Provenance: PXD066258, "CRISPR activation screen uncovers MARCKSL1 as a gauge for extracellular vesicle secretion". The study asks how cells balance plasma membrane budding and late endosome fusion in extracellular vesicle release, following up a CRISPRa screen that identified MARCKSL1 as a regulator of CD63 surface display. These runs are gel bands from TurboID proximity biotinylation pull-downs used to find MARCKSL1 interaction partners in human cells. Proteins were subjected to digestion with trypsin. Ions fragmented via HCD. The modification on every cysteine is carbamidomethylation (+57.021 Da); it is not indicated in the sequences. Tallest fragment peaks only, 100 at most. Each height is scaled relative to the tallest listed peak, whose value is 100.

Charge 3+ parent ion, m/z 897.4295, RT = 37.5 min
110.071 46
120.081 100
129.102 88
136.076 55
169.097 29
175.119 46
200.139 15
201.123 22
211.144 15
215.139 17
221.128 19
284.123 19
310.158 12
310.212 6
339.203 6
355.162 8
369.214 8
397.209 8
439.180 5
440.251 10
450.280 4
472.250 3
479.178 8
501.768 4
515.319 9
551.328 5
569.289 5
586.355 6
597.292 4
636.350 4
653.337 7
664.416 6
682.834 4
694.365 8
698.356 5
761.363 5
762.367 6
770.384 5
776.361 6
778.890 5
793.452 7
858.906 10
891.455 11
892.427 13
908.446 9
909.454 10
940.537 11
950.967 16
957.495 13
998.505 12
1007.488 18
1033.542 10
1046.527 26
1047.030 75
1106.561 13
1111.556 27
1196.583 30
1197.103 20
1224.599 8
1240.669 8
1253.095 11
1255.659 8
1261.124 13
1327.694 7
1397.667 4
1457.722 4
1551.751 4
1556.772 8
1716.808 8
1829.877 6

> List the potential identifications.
{"FTDDPTLAICNDSGGSVFELTFKR": "99%"}

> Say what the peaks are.
120.08: imm. F; 175.12: y1; 221.13: a2; 950.97: y17++; 1106.56: y20++; 998.51: y18-H2O++; 940.54: y7; 858.91: y15++; 1716.81: y15; 1240.67: y11; 479.18: b4; 1556.77: y14; 1327.69: y12; 793.45: y6; 1829.88: y16; 664.42: y5; 551.33: y4; 778.89: y14++; 770.38: y14-NH3++; 450.28: y3

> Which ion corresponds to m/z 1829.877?
mz=1829.877; ion=y16; description=the last 16 residues (ICNDSGGSVFELTFKR), charge 1+

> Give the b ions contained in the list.
b4.